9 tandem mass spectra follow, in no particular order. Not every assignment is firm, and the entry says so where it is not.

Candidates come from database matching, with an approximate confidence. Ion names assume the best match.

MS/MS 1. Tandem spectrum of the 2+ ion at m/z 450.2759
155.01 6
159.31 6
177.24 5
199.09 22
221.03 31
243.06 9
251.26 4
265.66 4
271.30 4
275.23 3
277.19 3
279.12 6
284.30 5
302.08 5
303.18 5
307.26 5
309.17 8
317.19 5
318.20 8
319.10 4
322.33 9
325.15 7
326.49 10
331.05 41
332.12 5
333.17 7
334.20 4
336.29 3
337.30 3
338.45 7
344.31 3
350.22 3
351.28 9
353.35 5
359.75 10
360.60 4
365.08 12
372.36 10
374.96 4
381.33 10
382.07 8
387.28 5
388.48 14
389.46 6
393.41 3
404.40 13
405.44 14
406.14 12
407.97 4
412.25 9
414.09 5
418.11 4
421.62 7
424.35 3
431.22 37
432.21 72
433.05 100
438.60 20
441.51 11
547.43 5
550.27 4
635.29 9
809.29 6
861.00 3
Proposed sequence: unidentified

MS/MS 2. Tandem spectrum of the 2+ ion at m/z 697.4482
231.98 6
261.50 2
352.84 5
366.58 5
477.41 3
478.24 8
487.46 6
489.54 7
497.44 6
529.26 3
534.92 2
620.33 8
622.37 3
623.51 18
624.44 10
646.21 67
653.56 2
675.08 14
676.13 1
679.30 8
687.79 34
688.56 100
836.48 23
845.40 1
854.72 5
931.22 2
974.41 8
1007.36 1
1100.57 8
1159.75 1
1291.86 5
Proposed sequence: no peptide assigned

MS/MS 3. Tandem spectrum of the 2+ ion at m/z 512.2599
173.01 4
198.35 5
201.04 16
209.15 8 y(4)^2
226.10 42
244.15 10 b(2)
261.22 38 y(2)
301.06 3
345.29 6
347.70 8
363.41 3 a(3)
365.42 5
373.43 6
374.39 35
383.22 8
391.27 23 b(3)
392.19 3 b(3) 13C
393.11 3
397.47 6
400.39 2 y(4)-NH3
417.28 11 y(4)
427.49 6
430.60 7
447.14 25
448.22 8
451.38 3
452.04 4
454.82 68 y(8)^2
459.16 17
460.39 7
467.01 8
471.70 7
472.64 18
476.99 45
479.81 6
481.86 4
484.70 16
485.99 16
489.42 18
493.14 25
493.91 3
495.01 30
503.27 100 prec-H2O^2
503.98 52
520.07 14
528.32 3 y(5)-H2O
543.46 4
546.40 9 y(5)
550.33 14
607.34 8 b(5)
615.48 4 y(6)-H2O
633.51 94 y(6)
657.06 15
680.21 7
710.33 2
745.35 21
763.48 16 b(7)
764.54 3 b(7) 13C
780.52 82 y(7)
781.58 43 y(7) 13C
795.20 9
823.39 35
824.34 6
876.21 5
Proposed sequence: DKFSEGVNK
ID confidence: 0.90
Formula: C44H70N12O16
Calculated mass: 1022.5033 Da
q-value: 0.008
Stretches of unproven order: G6-V7, N8-K9

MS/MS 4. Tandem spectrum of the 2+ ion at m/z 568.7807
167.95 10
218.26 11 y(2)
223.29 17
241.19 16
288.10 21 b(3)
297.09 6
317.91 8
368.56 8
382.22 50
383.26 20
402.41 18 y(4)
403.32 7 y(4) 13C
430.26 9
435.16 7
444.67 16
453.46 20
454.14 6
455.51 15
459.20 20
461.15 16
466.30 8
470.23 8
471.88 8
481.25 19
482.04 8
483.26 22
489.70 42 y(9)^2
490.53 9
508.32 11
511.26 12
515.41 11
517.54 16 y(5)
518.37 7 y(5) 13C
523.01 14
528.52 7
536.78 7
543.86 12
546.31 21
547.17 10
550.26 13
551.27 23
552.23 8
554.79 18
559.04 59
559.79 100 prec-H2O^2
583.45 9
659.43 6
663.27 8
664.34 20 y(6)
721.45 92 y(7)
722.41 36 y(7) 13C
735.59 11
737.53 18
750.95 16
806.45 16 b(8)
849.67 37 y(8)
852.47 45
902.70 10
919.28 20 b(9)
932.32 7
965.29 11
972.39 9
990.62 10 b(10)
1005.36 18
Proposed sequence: SAEQGFDALAK
ID confidence: 0.98
Formula: C49H77N13O18
Calculated mass: 1135.5510 Da
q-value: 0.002
Stretches of unproven order: S1-A2

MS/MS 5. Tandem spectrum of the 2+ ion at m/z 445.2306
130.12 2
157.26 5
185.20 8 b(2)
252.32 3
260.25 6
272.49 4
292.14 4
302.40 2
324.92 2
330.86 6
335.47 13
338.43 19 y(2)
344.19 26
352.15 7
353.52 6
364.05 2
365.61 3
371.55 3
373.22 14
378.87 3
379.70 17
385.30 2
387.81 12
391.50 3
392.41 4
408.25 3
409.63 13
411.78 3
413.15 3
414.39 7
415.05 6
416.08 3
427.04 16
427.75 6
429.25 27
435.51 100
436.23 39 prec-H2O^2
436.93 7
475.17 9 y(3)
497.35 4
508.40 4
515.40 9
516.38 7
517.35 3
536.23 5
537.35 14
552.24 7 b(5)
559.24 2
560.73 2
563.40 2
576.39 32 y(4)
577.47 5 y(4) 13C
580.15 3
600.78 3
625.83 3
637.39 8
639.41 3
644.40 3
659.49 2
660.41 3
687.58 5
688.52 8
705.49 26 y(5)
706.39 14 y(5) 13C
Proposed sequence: ALETHYR
ID confidence: 0.70

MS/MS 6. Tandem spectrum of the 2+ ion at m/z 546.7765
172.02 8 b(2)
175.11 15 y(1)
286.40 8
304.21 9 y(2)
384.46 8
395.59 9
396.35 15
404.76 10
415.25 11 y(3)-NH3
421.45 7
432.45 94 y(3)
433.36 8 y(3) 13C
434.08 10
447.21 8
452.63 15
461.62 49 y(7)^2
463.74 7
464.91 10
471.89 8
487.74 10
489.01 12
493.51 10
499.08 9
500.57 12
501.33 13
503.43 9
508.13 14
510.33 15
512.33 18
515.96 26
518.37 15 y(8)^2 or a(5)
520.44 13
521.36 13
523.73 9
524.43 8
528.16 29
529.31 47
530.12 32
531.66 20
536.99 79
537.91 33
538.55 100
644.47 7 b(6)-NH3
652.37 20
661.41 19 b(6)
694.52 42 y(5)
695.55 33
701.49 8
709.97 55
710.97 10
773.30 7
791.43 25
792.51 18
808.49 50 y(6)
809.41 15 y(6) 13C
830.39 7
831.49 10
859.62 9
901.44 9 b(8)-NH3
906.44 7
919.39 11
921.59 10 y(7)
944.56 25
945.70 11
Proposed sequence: GNLNFDKER
ID confidence: 0.95
Formula: C46H73N15O16
Calculated mass: 1091.5360 Da
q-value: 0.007
Stretches of unproven order: G1-N2, F5-D6

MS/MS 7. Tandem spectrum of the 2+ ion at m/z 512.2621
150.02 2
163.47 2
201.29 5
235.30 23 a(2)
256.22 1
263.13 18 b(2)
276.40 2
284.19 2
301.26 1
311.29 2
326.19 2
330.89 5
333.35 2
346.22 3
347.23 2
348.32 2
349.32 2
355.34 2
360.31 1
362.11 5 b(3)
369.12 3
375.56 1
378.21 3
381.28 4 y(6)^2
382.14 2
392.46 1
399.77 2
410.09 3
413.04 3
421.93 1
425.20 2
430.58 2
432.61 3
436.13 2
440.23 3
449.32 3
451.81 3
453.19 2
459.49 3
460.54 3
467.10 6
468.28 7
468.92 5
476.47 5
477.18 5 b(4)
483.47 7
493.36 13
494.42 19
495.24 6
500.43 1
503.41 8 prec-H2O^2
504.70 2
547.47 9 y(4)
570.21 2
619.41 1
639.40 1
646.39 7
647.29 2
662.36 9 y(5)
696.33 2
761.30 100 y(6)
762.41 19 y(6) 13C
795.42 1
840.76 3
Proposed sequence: YVVDDVWK
ID confidence: 0.90
Formula: C49H70N10O14
Calculated mass: 1022.5073 Da
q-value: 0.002
Stretches of unproven order: Y1-V2, D5-K8

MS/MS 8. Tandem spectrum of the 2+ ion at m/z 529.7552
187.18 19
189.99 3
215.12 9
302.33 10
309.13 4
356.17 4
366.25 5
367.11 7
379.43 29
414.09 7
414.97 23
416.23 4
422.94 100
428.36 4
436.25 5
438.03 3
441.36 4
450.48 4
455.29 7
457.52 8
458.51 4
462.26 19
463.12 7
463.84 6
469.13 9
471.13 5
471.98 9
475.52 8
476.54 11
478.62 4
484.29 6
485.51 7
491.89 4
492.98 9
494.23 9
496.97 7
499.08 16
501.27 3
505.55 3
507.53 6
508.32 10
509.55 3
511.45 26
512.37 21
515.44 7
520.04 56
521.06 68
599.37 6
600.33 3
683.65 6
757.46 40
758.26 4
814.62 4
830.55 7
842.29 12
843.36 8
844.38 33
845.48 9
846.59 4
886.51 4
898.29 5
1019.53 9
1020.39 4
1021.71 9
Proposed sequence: unassigned

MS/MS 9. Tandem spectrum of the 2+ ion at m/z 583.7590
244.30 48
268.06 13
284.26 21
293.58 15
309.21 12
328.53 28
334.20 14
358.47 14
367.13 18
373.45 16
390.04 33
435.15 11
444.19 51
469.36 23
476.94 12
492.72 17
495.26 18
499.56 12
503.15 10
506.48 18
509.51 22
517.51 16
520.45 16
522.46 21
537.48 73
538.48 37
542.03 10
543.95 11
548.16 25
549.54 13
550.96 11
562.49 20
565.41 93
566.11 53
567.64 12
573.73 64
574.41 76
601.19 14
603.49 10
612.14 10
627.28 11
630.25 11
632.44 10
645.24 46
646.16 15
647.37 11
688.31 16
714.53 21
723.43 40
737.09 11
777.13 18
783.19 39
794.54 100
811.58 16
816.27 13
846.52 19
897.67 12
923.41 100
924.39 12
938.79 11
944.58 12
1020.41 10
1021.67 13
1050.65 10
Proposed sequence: unknown

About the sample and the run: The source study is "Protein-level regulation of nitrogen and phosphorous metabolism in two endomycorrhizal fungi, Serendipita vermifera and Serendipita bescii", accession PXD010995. Origin (species): Serendipita vermifera MAFF 305830. Protease for the digest: trypsin. Low-resolution MS/MS; allow 0.5 m/z on fragment masses.